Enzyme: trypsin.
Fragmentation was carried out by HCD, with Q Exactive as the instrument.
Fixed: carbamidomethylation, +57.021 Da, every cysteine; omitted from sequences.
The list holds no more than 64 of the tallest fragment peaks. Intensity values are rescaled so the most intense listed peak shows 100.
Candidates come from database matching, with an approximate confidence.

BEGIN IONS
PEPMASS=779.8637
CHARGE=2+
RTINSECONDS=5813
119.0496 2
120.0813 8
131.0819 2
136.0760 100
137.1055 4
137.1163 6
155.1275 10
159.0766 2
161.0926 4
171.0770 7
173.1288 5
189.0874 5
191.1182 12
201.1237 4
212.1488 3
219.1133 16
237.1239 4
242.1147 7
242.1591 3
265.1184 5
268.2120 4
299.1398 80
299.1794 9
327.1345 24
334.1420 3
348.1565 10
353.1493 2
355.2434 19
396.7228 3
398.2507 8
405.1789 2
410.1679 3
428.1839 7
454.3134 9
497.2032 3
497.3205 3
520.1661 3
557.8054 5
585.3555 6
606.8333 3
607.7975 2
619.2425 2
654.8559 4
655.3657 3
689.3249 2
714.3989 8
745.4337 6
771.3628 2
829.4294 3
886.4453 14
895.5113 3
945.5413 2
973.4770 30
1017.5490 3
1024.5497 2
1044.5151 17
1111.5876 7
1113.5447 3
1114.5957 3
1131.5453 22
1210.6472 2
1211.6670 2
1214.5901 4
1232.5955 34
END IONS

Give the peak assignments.
155.1275	y1 +K[Label:13C(6)15N(2)]
268.2120	y2 +L
355.2434	y3 +S
454.3134	y4 +V
585.3555	y5 +M
714.3989	y6 +E
829.4294	y7 +D
886.4453	y8 +G
973.4770	y9 +S
1044.5151	y10 +A
1131.5453	y11 +S
1232.5955	y12 +T
327.1345	b2 +YY
428.1839	b3 +T
137.1163	y1-18
1113.5447	y11-18
1214.5901	y12-18
607.7975	y12-18^2
689.3249	y13-18^2
410.1679	b3-18
497.2032	b4-18
299.1398	a2
131.0819	int SA-28
159.0766	int SA
161.0926	int TS-28
171.0770	int TS-18
173.1288	int SL-28
189.0874	int TS
201.1237	int SL
237.1239	int YT-28
265.1184	int YT
136.0760	imm. Y

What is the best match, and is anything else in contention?
YYTSASGDEMVSLK[Label:13C(6)15N(2)]
Estimated confidence: 99%
Not ruled out: n/a

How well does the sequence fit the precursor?
We calculate m/z 779.8629, so the error is +1.0 ppm.